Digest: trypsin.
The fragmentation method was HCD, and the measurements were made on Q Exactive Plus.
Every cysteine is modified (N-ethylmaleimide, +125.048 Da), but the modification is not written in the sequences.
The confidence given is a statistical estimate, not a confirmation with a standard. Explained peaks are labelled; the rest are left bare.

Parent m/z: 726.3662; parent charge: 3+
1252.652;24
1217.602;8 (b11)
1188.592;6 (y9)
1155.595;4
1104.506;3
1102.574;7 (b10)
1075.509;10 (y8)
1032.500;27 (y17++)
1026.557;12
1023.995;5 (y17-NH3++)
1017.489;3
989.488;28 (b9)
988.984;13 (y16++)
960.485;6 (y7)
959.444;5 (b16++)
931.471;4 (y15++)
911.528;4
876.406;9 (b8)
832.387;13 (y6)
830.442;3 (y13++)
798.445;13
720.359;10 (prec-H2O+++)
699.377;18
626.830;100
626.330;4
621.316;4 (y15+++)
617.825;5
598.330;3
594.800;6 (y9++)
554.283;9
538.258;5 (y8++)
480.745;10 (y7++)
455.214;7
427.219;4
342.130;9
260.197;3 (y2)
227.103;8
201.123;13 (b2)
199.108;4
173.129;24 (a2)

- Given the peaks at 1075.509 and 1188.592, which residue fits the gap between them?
  A gap of 113.083 fits leucine or isoleucine (L/I), residue mass 113.084.

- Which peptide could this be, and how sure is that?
  ISDSDRTTILDKCNETIK (confident)